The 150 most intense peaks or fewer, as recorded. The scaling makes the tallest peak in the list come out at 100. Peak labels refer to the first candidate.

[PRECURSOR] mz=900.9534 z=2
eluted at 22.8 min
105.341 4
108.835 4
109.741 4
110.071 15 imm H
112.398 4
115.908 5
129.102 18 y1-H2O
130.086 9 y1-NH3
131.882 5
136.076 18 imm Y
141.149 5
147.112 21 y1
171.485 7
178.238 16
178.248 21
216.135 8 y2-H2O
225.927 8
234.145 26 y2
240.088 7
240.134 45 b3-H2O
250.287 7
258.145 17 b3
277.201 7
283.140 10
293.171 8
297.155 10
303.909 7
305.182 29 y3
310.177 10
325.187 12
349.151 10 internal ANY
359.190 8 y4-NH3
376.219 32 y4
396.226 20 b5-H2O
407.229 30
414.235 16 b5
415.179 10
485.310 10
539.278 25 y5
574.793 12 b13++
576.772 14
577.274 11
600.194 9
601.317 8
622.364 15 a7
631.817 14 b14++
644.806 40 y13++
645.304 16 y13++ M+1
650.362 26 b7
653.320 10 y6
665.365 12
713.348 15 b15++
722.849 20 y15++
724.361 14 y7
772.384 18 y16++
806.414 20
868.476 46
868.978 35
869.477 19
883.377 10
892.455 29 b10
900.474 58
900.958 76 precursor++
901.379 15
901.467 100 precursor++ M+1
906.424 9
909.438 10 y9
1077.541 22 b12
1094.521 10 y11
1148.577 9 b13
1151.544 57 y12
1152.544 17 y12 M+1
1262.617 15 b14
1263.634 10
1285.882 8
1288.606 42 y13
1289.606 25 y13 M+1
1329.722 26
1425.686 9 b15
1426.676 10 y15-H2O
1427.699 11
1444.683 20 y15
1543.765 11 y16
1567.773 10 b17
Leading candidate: ASVVGVHGNAGQANYAASK
Confidence: 99%
Also possible: none in contention
Chemical formula: C76H121N25O26; Precursor error: +0.4 ppm; Explained intensity: 65%; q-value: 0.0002; Protein's organism: Prevotella intermedia; Precursor neutral mass: 1799.892 Da; Termini: one end was not made by the enzyme

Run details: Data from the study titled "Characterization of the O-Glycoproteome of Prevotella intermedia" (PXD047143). Sample origin: Prevotella intermedia ATCC 25611 = DSM 20706. Experimental condition: strain: ATCC 25611. Proteins were cut into peptides with trypsin. Fragment spectra were generated by HCD and measured on Orbitrap Fusion Lumos.